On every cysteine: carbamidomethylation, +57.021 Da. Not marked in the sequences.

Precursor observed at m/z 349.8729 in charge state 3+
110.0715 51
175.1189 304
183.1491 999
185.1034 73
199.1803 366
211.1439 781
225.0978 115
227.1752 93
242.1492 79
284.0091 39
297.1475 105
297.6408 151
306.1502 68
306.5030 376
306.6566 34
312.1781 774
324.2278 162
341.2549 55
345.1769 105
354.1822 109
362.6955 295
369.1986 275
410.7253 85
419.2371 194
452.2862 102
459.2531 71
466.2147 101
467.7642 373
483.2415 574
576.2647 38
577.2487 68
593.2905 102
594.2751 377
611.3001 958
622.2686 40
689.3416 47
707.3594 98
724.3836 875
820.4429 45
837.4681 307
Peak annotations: immonium H (110.0715) | y1+ (175.1189) | a2+ (183.1491) | y3++ (185.1034) | internal LI-CO (199.1803) | b2+ (211.1439) | internal LI (227.1752) | internal IQ (242.1492) | y5-NH3++ (297.6408) | y5++ (306.1502) | y2+ (312.1781) | b3+ (324.2278) | y6-NH3++ (354.1822) | y6++ (362.6955) | y3+ (369.1986) | y7-NH3++ (410.7253) | y7++ (419.2371) | internal PLIQ (452.2862) | y8-NH3++ (459.2531) | y4-NH3+ (466.2147) | y8++ (467.7642) | y4+ (483.2415) | y5-NH3+ (594.2751) | y5+ (611.3001) | y6-NH3+ (707.3594) | y6+ (724.3836) | y7-NH3+ (820.4429) | y7+ (837.4681)
Matches:
#1 IPLIQNGHR [secure, 99%]
Mods: none | Error: -1.6 ppm | Intensity explained: 89% | Bonds covered: 8 of 8 | Protein match: G-patch domain and KOW motifs-containing protein (GPKOW, Q92917) | Species: Homo sapiens

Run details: Organism of origin: Homo sapiens. Precursors were fragmented using HCD.